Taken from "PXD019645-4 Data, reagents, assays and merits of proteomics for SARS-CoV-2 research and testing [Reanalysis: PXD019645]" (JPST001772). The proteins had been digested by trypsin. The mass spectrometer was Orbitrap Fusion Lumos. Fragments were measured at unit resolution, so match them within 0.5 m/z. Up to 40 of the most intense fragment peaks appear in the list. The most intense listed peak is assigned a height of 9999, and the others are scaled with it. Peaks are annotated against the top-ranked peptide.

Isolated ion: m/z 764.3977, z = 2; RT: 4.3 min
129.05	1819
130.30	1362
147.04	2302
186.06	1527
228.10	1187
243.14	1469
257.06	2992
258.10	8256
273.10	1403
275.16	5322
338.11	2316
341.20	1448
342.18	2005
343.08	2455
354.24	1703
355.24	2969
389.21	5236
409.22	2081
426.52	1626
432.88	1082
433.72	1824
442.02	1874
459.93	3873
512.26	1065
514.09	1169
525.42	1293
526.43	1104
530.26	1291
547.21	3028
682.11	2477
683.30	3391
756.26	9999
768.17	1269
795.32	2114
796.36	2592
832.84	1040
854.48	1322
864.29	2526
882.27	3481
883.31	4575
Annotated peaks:
m/z 147.04: y1
m/z 275.16: y2
m/z 389.21: y3
m/z 459.93: y4
m/z 547.21: y5
m/z 228.10: b2
m/z 342.18: b3
m/z 682.11: b6
m/z 795.32: b7
m/z 882.27: b8
m/z 129.05: y1-H2O
m/z 257.06: y2-H2O
m/z 258.10: y2-NH3
m/z 530.26: y5-NH3
m/z 864.29: b8-H2O
m/z 756.26: p-NH3++
Candidates:
1. ARNPNELSVSANQK (high, 99%)
Chemical formula: C62H106N22O23 | Theoretical neutral mass: 1526.7801 Da | Error: +0.5 ppm | Backbone bonds with an ion: 10 of 13 | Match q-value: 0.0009 | Order not fixed by the main ion series: A1-R2, P4-E6